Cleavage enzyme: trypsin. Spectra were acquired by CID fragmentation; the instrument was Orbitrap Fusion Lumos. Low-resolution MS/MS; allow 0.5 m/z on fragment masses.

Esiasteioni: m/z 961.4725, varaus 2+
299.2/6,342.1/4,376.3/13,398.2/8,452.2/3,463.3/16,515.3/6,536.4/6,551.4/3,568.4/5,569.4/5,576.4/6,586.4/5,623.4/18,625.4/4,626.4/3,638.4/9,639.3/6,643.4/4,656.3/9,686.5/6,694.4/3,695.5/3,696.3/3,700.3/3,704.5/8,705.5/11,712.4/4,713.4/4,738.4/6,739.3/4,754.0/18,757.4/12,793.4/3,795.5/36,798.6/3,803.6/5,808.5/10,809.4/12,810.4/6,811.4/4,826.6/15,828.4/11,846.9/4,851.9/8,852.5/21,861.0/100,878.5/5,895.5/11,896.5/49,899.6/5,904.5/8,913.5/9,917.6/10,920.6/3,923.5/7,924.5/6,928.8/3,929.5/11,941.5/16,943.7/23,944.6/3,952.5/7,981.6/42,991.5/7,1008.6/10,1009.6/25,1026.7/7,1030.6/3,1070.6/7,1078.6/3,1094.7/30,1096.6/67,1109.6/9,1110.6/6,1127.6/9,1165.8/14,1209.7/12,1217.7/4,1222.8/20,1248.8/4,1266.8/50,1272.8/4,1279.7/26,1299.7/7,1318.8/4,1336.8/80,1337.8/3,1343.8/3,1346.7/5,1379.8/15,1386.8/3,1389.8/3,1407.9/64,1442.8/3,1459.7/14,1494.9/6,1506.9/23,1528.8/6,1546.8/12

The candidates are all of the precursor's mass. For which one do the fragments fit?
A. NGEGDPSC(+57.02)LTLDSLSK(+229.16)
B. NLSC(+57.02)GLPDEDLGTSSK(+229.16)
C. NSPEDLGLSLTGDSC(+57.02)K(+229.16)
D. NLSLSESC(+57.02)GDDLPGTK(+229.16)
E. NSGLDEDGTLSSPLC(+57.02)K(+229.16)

Candidate C, NSPEDLGLSLTGDSC(+57.02)K(+229.16). The b and y ion matches total 8 for A, 7 for B, 24 for C, 8 for D and 7 for E.

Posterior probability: 0.99
Annotation: 861.0 y14++; 1096.6 y8+; 1266.8 y10+; 896.5 y6+; 795.5 y5+; 1009.6 y7+; 623.4 y3+; 1379.8 y11+; 826.6 b8+; 376.3 y1+; 1209.7 y9+; 1546.8 b15+; 809.4 b8-NH3+; 895.5 b9-H2O+; 1008.6 b10-H2O+; 808.5 b8-H2O+; 638.4 b6-H2O+; 656.3 b6+; 1109.6 b11-H2O+; 913.5 b9+; 1127.6 b11+; 904.5 y15++; 1299.7 b13+; 952.5 parent-H2O++; 1026.7 b10+; 991.5 y7-H2O+; 738.4 y4+; 810.4 b8-NH3+ isotope; 1494.9 y12+; 1528.8 b15-H2O+; 515.3 a5+; 536.4 y2+; 299.2 b3+; 878.5 y6-H2O+; 713.4 b7+; 739.3 y4+ isotope; 1248.8 y10-H2O+; 1078.6 y8-H2O+; 696.3 b7-NH3+; 1386.8 b14+